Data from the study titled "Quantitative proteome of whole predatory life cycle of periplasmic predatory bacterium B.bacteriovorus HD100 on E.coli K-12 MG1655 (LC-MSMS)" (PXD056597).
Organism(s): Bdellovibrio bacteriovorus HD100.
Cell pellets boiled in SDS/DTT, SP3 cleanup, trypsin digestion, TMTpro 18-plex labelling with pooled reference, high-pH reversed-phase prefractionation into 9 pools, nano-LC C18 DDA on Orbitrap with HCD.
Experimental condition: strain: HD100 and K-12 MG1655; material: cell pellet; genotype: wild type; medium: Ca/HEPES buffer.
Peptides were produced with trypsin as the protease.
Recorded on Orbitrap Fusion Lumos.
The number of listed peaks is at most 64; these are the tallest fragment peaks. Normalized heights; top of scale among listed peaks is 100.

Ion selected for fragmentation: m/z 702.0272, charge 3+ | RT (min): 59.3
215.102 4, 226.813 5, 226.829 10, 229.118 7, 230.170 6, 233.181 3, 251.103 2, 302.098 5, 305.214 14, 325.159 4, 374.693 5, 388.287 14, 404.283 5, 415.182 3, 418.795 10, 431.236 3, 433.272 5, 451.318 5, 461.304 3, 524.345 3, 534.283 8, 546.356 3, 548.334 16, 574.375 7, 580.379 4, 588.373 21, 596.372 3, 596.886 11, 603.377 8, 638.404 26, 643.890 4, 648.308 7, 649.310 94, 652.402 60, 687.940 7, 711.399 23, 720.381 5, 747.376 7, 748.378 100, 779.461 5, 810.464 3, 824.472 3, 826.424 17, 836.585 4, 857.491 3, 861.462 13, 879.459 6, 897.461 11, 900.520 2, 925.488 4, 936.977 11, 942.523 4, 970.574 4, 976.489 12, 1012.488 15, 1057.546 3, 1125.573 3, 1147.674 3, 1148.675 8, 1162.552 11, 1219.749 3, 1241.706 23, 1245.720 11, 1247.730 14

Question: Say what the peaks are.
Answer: [(779.461, "y4"), (942.523, "y5"), (1057.546, "y6"), (534.283, "b3"), (649.310, "b4"), (748.378, "b5"), (861.462, "b6"), (976.489, "b7"), (1162.552, "b9"), (879.459, "b11^2"), (936.977, "b12^2"), (215.102, "y2-17"), (925.488, "y5-17"), (720.381, "a5"), (302.098, "internal-DAD"), (415.182, "internal-IDAD"), (711.399, "internal-DYK(tmtpro)"), (810.464, "internal-YK(tmtpro)DV"), (826.424, "internal-DYK(tmtpro)D"), (305.214, "cleaved tag")]

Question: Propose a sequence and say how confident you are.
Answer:
1. (tmtpro)-GGDDVIDADYK(tmtpro)DVN - 0.99

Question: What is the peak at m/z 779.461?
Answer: It is y4 at m/z 779.461: the last 4 residues (KDVN), charge 1+.

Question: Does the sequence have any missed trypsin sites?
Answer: Cleavage did not occur after K11; the total is 1.

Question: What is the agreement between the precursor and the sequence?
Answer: The m/z should be 702.0279 in theory, so the error is -0.9 ppm.

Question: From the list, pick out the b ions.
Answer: b3, b4, b5, b6, b7, b9, b11 and b12.